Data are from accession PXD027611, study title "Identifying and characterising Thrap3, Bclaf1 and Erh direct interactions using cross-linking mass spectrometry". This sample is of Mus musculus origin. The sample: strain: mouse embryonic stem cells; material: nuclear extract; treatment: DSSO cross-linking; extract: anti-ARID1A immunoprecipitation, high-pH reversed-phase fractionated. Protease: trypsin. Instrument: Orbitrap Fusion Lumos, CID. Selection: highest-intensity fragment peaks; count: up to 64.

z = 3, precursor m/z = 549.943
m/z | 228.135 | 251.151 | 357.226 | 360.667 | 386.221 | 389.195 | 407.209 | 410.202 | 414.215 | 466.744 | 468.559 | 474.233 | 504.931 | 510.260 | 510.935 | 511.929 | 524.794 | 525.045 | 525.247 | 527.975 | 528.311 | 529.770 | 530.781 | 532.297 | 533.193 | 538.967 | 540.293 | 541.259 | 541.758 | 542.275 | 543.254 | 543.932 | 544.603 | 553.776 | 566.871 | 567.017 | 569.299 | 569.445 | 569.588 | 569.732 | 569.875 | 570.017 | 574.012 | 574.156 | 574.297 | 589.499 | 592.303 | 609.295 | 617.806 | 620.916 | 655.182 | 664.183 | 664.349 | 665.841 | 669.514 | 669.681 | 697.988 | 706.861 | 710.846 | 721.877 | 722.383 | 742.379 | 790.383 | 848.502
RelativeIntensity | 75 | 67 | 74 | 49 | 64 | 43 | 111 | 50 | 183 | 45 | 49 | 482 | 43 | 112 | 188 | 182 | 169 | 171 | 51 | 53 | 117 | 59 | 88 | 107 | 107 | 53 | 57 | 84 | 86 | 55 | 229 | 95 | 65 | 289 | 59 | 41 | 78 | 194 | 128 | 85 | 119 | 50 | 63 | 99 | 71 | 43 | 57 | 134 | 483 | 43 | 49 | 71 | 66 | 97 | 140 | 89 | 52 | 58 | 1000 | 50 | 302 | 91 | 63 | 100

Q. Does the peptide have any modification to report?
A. No reportable modification.

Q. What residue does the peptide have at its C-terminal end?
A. Arginine [R].

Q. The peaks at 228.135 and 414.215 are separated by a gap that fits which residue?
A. The step is 186.080; tryptophan (W) has residue mass 186.079 and matches it.

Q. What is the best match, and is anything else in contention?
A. GGIWQSSIVHYMNR
How sure: 0.99
Runners-up: none found

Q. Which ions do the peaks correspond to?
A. 228.135 is b3, 360.667 is y5++, 386.221 is a4, 410.202 is y6++, 414.215 is b4, 466.744 is y7++, 474.233 is y11+++, 510.260 is y8++, 511.929 is y12+++, 525.247 is b5-NH3, 542.275 is b5, 553.776 is y9++, 609.295 is y10-NH3++, 617.806 is y10++, 710.846 is y11++